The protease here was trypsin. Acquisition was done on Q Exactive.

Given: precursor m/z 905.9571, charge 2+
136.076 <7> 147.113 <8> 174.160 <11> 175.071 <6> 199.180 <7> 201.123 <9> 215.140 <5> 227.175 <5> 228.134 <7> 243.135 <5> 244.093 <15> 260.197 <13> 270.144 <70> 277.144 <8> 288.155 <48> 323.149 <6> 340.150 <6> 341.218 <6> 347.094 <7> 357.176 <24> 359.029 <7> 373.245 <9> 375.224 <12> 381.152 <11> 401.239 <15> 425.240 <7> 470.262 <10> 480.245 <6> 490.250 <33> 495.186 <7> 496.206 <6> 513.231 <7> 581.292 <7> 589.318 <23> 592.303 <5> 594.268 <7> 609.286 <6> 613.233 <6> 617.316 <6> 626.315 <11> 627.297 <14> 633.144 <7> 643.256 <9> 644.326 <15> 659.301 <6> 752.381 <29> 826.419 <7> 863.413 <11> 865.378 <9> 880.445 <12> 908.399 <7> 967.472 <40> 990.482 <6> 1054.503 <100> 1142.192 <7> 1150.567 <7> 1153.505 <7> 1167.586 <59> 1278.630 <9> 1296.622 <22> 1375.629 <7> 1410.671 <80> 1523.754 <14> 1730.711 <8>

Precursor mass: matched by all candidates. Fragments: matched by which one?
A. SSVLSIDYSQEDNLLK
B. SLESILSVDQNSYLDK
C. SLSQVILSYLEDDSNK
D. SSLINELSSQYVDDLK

D. Compare the matched b and y ions: 3 for A, 3 for B, 5 for C and 17 for D.

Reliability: 0.99
Marked peaks: 1054.503 is y9, 1410.671 is y12, 270.144 is b3-H2O, 1167.586 is y10, 288.155 is b3, 967.472 is y8, 490.250 is y4, 752.381 is y6, 357.176 is int INE, 589.318 is y5, 1296.622 is y11, 244.093 is int NE, 644.326 is b6, 401.239 is b4, 1523.754 is y13, 627.297 is b6-NH3, 260.197 is y2, 375.224 is y3, 880.445 is y7, 626.315 is b6-H2O, 863.413 is y7-NH3, 470.262 is int LINE, 201.123 is int SL, 373.245 is a4, 1278.630 is y11-H2O, 147.113 is y1, 136.076 is imm(Y), 1150.567 is y10-NH3, 228.134 is int IN, 199.180 is int LI-CO, 175.071 is b2, 341.218 is int LIN, 227.175 is int LI, 215.140 is int EL-CO, 243.135 is int EL